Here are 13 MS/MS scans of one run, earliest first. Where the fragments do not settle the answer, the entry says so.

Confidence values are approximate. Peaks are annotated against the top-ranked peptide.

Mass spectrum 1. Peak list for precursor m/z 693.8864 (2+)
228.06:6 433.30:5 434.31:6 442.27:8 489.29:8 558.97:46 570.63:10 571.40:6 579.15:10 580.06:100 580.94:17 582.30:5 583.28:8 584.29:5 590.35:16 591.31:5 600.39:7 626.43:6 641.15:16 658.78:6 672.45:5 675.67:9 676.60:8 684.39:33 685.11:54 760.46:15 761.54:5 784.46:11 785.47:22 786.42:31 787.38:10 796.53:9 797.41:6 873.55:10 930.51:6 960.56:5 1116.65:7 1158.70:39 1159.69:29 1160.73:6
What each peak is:
489.29 y4
590.35 y5
760.46 y7
873.55 y8
960.56 y9
1158.70 y11
580.06 y11^2
228.06 b2
626.43 b6
796.53 b8
672.45 y6-17
684.39 prec-18^2
591.31 y5 M+1
761.54 y7 M+1
1159.69 y11 M+1
Suggested sequence: LNPTSLAVTVQDK at M+1 (prob. 99%)
Calculated mass: 1384.7562 Da; Backbone bonds with an ion: 6 of 12; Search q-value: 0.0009; From protein: UvrABC system protein A (uvrA, A0A6N3D3I6); Residues: 410-422; Neutral mass: 1385.758 Da (M+1 peak)

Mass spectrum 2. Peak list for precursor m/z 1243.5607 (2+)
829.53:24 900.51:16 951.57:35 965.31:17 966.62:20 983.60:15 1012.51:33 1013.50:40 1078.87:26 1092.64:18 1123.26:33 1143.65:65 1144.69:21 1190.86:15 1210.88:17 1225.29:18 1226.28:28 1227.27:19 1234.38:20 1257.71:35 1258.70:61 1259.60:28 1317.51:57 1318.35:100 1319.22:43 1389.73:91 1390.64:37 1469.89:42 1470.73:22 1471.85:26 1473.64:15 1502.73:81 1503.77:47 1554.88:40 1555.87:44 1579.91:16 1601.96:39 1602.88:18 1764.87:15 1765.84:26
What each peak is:
829.53 y7
900.51 y8
1143.65 y10
1258.70 y11
1389.73 y12
1502.73 y13
1601.96 y14
1764.87 y15
1078.87 y18^2
983.60 b8
966.62 b8-17
1234.38 prec-18^2
1144.69 y10 M+1
1259.60 y11 M+1
1390.64 y12 M+1
1503.77 y13 M+1
1602.88 y14 M+1
Suggested sequence: LSENYNYVIMDNEAGMEHISR at M+1 (prob. 90%)
Calculated mass: 2484.1050 Da; Backbone bonds with an ion: 9 of 20; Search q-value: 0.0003; From protein: AAA family ATPase (B2M23_08370, A0AAC9QU19); Residues: 126-146; Neutral mass: 2485.107 Da (M+1 peak)

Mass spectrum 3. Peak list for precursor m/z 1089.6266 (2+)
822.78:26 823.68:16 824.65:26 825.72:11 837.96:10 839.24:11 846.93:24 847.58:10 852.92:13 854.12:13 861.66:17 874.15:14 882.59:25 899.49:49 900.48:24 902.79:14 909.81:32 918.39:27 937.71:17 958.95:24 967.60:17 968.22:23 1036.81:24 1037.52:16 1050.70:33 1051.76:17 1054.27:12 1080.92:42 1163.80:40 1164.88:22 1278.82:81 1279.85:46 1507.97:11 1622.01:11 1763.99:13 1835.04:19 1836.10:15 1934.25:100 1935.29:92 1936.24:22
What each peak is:
899.49 y9
824.65 b7
937.71 b8
1050.70 b9
1163.80 b10
1278.82 b11
1507.97 b13
1622.01 b14
1763.99 b16
1835.04 b17
1934.25 b18
967.60 b18^2
882.59 b16^2 or y9-17
825.72 b7 M+1
900.48 y9 M+1
1051.76 b9 M+1
1164.88 b10 M+1
1279.85 b11 M+1
1836.10 b17 M+1
1935.29 b18 M+1
Suggested sequence: RLLNQAQLLLDQTNAAAVPK at M+1 (prob. 99%)
Calculated mass: 2176.2328 Da; Backbone bonds with an ion: 10 of 19; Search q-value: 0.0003; Neutral mass: 2177.239 Da (M+1 peak)

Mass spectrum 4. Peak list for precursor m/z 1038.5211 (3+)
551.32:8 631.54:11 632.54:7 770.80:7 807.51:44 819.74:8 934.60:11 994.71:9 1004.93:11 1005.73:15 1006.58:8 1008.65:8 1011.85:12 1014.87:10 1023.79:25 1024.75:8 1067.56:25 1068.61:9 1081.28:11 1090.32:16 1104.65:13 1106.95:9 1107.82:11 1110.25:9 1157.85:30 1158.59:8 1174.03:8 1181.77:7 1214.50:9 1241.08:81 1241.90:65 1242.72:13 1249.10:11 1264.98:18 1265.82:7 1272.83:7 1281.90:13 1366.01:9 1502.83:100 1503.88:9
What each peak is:
551.32 y5
1067.56 y10
819.74 y15^2
1106.95 y20^2
1157.85 y21^2
1214.50 y22^2
1264.98 y23^2
1023.79 b19^2
1281.90 b24^2
1272.83 b24-18^2
1068.61 y10 M+1
Suggested sequence: TTAPTITITSNNLFNENNVTNSDVSVAFK at M+1 (prob. 85%)
Calculated mass: 3111.5360 Da; Backbone bonds with an ion: 7 of 28; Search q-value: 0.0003; Neutral mass: 3112.541 Da (M+1 peak)

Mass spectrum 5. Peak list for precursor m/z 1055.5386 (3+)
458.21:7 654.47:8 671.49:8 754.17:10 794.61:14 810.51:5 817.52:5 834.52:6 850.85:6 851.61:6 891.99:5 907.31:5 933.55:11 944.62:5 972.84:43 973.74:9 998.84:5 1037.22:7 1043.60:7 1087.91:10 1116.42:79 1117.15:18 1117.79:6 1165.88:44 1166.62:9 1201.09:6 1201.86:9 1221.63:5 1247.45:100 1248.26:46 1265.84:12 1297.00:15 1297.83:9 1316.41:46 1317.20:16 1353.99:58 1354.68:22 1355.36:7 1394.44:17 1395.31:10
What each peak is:
794.61 y13^2
850.85 y14^2
972.84 y17^2
1037.22 y18^2
1087.91 y19^2
1116.42 y20^2
1165.88 y21^2
1247.45 y22^2
1297.00 y23^2
671.49 b7
834.52 b8
933.55 b9
654.47 b7-17
817.52 b8-17
998.84 b20-18^2
1353.99 y24^2 or b25^2
Suggested sequence: AGDTINVYVGTEGSVLPQLVYTQYHPDVK at M+1 (prob. 85%)
Calculated mass: 3162.5873 Da; Backbone bonds with an ion: 9 of 28; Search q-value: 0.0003; From protein: Fibronectin type III domain protein (B2M23_20125, A0AAC9QXT7); Residues: 915-943; Neutral mass: 3163.594 Da (M+1 peak)

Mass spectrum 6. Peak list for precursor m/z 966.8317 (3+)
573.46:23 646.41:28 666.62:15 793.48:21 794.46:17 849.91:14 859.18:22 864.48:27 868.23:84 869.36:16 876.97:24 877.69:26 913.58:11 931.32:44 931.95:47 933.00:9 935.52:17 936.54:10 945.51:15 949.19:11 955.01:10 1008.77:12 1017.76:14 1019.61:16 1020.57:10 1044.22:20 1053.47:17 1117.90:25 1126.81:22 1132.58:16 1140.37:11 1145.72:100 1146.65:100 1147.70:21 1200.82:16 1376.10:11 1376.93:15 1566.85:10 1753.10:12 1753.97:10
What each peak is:
646.41 y6
793.48 y7
864.48 y8
935.52 y9
1145.72 y11
573.46 y11^2
666.62 y12^2
1566.85 b17
1753.10 b18
876.97 b18^2
1017.76 b21^2
1053.47 b22^2
1126.81 b23^2
1376.10 b28^2
868.23 b18-18^2
1008.77 b21-18^2
1117.90 b23-18^2
936.54 y9 M+1
1753.97 b18 M+1
Suggested sequence: VDGGTGVILSAHTSLGTWPIAAFGNEAQK at M+1 (prob. 90%)
Calculated mass: 2896.4719 Da; Backbone bonds with an ion: 7 of 28; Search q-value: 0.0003; Neutral mass: 2897.473 Da (M+1 peak)

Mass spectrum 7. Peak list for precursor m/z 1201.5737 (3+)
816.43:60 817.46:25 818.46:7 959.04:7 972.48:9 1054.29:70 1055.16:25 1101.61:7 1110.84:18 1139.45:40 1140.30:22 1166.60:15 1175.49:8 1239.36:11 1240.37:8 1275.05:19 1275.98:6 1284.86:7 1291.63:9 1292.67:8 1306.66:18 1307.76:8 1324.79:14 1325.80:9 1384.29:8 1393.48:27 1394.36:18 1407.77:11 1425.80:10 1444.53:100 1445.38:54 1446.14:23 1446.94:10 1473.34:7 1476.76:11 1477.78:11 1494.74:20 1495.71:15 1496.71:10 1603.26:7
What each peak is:
816.43 y7
972.48 y9
1054.29 y19^2
1110.84 y20^2
1139.45 y21^2
1239.36 y23^2
1275.05 y24^2
1324.79 b13
1494.74 b15
1393.48 b27^2
1101.61 y20-18^2
1476.76 b15-18
959.04 b19-18^2
1384.29 b27-18^2
817.46 y7 M+1
1325.80 b13 M+1
1495.71 b15 M+1
Suggested sequence: SVSEEGYSTIASLGLPETIAC[+57.0215]TYQAGVPVNSEDR at M+2 (prob. 55%) / SVSEEGYSTIASLGLPETIAC[+57.0215]TYQ[+0.9840]AGVPVNSEDR at M+1 (prob. 5%)
Neutral mass: 3601.699 Da (M+2 peak)

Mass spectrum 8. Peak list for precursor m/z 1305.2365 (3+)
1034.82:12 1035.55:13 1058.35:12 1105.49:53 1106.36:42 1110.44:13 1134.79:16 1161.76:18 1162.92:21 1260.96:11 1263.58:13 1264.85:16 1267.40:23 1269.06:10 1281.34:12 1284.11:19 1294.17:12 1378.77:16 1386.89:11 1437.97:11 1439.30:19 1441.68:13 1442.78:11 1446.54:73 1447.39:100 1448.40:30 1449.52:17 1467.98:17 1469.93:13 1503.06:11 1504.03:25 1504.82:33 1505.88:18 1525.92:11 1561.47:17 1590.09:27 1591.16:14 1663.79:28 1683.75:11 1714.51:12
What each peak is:
1386.89 y24^2
1504.03 y26^2
1561.47 y27^2
1590.09 y28^2
1683.75 b16
Suggested sequence: DGAQDTFGDAYDQAVEYGENLKEQLQDM[+15.9949]TDSVTDK at M+1 (prob. 80%) / DGAQDTFGDAYDQAVEYGEN[+0.9840]LKEQLQDM[+15.9949]TDSVTDK (prob. 5%)
Neutral mass: 3912.688 Da (M+1 peak)

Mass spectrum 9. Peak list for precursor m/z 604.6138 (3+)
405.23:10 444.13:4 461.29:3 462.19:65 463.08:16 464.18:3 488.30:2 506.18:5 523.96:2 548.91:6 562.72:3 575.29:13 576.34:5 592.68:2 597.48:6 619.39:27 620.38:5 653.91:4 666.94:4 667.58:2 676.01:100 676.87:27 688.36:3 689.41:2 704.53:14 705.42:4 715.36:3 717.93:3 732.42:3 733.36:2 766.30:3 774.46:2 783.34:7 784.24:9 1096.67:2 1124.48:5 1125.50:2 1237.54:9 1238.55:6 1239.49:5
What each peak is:
405.23 y3
462.19 y4
575.29 y5
688.36 y6
523.96 y10^2
597.48 y11^2
653.91 y12^2
717.93 y14^2
783.34 y15^2
506.18 b5
766.30 b7
1124.48 b11
562.72 b11^2
1237.54 b12
676.01 b13^2
704.53 b14^2
444.13 y4-18
666.94 b13-18^2
619.39 b12^2 or b6
463.08 y4 M+1
576.34 y5 M+1
1125.50 b11 M+1
1238.55 b12 M+1
Suggested sequence: DMMGAIFATDALLGN[+0.9840]DR (prob. 95%)
Calculated mass: 1810.8230 Da; Backbone bonds with an ion: 9 of 16; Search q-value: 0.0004; From protein: Methylcorrinoid:tetrahydrofolate methyltransferase (mtqA, P0DX08); Residues: 235-251; Neutral mass: 1810.820 Da

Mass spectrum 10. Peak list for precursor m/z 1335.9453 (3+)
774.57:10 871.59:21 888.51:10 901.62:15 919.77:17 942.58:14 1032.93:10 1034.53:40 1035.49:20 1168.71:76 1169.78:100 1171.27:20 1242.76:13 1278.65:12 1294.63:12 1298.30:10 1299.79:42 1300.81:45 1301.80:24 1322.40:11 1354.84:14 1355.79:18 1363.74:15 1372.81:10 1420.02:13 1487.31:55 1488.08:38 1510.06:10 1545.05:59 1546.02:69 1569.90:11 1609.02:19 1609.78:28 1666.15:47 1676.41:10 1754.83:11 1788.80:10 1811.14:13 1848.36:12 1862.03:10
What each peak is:
871.59 y8
942.58 y9
1168.71 y11
1299.79 y12
1169.78 y20^2
1278.65 y22^2
1322.40 y23^2
1372.81 y24^2
1609.02 y28^2
1034.53 b9
1363.74 b12
1420.02 b24^2
901.62 b8-18
1035.49 b9 M+1
Suggested sequence: VTLYSILEDPMTSC[+57.0215]GC[+57.0215]FEC[+57.0215]IC[+57.0215]GIMPEAN[+0.9840]GVVIVNR (prob. 70%) / VTLYSILEDPMTSC[+57.0215]GC[+57.0215]FEC[+57.0215]IC[+57.0215]GIMPEANGVVIVN[+0.9840]R (prob. 10%)
Neutral mass: 4004.814 Da

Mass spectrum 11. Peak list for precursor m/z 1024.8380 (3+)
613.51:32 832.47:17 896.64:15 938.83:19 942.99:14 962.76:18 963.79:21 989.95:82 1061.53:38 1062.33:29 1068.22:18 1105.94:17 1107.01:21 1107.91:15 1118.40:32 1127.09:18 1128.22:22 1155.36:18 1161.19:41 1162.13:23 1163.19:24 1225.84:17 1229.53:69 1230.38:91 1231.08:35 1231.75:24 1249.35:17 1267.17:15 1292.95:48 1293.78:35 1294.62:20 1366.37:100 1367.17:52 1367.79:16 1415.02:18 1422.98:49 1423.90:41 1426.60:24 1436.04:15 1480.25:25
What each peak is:
896.64 y15^2
1061.53 y19^2
1118.40 y20^2
1249.35 y22^2
1292.95 y23^2
1366.37 y24^2
1422.98 y25^2
1161.19 b21^2
Suggested sequence: INIFSDFLAGAMESLNEQKPDNYLDVK at M+1 (prob. 55%) / INIFSDFLAGAMESLN[+0.9840]EQKPDNYLDVK (prob. 15%) / INIFSDFLAGAMESLNEQKPDN[+0.9840]YLDVK (prob. 10%) / INIFSDFLAGAMESLNEQ[+0.9840]KPDNYLDVK (prob. 5%)
Neutral mass: 3071.492 Da (M+1 peak)

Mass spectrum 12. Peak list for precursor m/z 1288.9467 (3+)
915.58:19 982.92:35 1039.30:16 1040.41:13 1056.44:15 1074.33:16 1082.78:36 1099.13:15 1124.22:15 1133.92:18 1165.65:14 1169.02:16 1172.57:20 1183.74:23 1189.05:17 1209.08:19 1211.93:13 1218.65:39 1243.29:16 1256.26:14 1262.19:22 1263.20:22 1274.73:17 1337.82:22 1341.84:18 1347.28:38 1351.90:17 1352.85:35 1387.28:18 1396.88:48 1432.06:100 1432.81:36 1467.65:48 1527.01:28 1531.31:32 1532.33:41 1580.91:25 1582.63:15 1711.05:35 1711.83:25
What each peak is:
982.92 y17^2
1039.30 y18^2
1082.78 y19^2
1133.92 y20^2
1218.65 y22^2
1347.28 y24^2
1396.88 y25^2
1432.06 y26^2
1467.65 y27^2
1711.05 y31^2
1172.57 b11
1056.44 b10-17
1527.01 b29-18^2
Suggested sequence: NSLEEMVQAAVQEGLTSIGFTGHAPLPYEN[+0.9840]DWTMK (prob. 75%) / NSLEEMVQAAVQEGLTSIGFTGHAPLPYENDWTMK at M+1 (prob. 10%)
Neutral mass: 3863.818 Da

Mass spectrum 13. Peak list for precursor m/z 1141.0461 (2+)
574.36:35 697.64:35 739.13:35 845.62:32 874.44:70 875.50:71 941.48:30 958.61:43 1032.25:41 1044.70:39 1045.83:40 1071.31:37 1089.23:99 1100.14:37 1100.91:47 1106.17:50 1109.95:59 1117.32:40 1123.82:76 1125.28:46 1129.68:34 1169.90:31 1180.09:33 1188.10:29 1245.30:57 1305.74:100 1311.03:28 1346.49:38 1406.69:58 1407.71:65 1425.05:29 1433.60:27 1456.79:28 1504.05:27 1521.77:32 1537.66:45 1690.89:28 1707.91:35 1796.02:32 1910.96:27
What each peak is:
574.36 y6
874.44 y9
1044.70 y11
1305.74 y13
1406.69 y14
845.62 y17^2
875.50 b8
1407.71 b13
1707.91 b16
958.61 b9-18
1690.89 b16-17
Suggested sequence: MITDMGLLTTC[+57.0215]GLSNVSN[+0.9840]GAPK (prob. 80%)
Neutral mass: 2280.078 Da

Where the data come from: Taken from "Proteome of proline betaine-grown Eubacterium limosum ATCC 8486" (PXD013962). Species sampled: Eubacterium limosum. Recorded for this sample: strain: ATCC 8486; material: cells; medium: defined medium with 50 mM proline betaine; treatment: growth substrate proline betaine. For digestion, trypsin was used. MS used: Orbitrap Fusion. Fragment masses are of low resolution, good to about 0.5 m/z.